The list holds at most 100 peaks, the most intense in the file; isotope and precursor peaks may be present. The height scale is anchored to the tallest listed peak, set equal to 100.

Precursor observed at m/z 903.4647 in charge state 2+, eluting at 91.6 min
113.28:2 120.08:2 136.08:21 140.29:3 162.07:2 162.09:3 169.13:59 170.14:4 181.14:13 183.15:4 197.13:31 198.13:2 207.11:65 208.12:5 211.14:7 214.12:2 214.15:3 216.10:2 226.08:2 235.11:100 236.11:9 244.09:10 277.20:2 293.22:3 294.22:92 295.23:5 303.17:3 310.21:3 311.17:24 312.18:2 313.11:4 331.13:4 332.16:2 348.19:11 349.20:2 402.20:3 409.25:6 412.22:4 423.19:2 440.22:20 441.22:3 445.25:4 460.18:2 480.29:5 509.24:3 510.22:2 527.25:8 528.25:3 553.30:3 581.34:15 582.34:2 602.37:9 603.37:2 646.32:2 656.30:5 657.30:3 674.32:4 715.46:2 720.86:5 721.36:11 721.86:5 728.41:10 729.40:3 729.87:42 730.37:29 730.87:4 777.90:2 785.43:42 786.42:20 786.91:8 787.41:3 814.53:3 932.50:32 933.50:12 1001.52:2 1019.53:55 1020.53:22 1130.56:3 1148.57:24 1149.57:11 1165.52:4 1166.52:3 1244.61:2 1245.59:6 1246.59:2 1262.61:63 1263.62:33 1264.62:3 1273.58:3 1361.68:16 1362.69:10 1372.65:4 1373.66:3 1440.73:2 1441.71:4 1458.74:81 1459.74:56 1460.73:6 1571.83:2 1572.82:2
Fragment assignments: 181.14 (y(1) +R(+6)) | 294.22 (y(2) +L) | 409.25 (y(3) +D) | 480.29 (y(4) +A) | 581.34 (y(5) +T) | 728.41 (y(6) +F) | 785.43 (y(7) +G) | 932.50 (y(8) +F) | 1019.53 (y(9) +S) | 1148.57 (y(10) +E) | 1262.61 (y(11) +N) | 1361.68 (y(12) +V) | 1458.74 (y(13) +P) | 729.87 (y(13)²⁺) | 1571.83 (y(14) +L) | 235.11 (b(2) +AY) | 348.19 (b(3) +L) | 445.25 (b(4) +P) | 277.20 (y(2)-NH3) | 1001.52 (y(9)-H2O) | 1130.56 (y(10)-H2O) | 1244.61 (y(11)-H2O) | 1245.59 (y(11)-NH3) | 1440.73 (y(13)-H2O) | 1441.71 (y(13)-NH3) | 720.86 (y(13)-H2O²⁺) | 721.36 (y(13)-NH3²⁺) | 777.90 (y(14)-NH3²⁺) | 207.11 (a(2)) | 169.13 (internal PV-CO) | 183.15 (internal LP-CO) | 197.13 (internal PV) | 211.14 (internal LP) | 214.12 (internal VN) | 216.10 (internal NE-CO) | 226.08 (internal NE-H2O) | 244.09 (internal NE) | 310.21 (internal LPV) | 311.17 (internal PVN) | 313.11 (internal NES-H2O) | 331.13 (internal NES) | 440.22 (internal PVNE) | 527.25 (internal PVNES) | 674.32 (internal PVNESF) | 120.08 (imm. F) | 136.08 (imm. Y) | 170.14 (internal PV-CO 13C) | 198.13 (internal PV 13C) | 208.12 (a(2) 13C) | 236.11 (b(2) 13C) | 295.23 (y(2) 13C) | 349.20 (b(3) 13C) | 441.22 (internal PVNE 13C) | 528.25 (internal PVNES 13C) | 582.34 (y(5) 13C) | 721.86 (y(13)-NH3²⁺ 13C) | 730.37 (y(13)²⁺ 13C) | 730.87 (y(13)²⁺ 13C2) | 933.50 (y(8) 13C) | 1020.53 (y(9) 13C) | 1149.57 (y(10) 13C) | 1246.59 (y(11)-NH3 13C) | 1263.62 (y(11) 13C) | 1264.62 (y(11) 13C2) | 1362.69 (y(12) 13C) | 1459.74 (y(13) 13C) | 1460.73 (y(13) 13C2)
Leading candidate: AYLPVNESFGFTADLR(+6)
Reliability: high
PTMs: a heavy SILAC label on R16; Monoisotopic mass: 1804.9091 Da; Precursor mass error: +3.2 ppm; Cleavages seen: 14 of 15; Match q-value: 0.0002; From protein: Elongation factor 2 (EEF2, P13639); Residues the ladder does not order: A1-Y2

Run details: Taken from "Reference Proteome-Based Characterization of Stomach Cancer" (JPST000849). The origin of the sample is Homo sapiens. Conditions of this sample: strain: SNU-16; material: cells; health: stomach cancer; fraction: fraction 6. Protease for the digest: trypsin. Fragmentation was carried out by HCD, with Q Exactive as the instrument.